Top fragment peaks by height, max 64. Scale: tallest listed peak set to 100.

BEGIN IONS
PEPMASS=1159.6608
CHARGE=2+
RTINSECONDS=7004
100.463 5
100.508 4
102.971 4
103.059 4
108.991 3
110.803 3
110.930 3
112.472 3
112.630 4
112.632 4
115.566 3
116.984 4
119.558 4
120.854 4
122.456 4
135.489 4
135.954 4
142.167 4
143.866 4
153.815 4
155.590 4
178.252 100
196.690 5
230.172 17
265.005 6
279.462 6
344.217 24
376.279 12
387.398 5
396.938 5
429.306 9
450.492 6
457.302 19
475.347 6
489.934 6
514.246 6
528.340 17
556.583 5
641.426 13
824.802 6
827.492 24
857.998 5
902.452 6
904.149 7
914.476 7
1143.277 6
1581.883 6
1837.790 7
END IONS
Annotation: 376.279: y1; 475.347: y2; 344.217: b1; 457.302: b2; 528.340: b3; 641.426: b4; 827.492: b6; 429.306: a2; 230.172: cleaved tag
ID: [+229.1629]-NIALADPFQNLGC[+57.0215]SIVK[+229.1629], fairly high, 90%
Mods: a TMT 6/10/11-plex tag on the N-terminus, carbamidomethylation on C13 and a TMT 6/10/11-plex tag on K17 | Precursor error: +8.7 ppm | Share of listed intensity explained: 33% | Bonds covered: 7 of 16 | Organism: Desulfitobacterium hafniense | Observed mass: 2317.307 Da | Order taken from the database: A5-D6, P7-I15

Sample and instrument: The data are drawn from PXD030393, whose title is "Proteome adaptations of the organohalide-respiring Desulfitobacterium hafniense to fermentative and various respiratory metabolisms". Organism: Desulfitobacterium hafniense DCB-2. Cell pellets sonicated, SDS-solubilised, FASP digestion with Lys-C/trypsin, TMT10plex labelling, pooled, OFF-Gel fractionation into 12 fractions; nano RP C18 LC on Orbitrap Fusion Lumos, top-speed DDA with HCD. Conditions of this sample: strain: DCB-2; material: cells; extract: OFF-Gel peptide fraction; fraction: 05. The digest was prepared with trypsin. Run on Orbitrap Fusion Lumos, fragmented with HCD.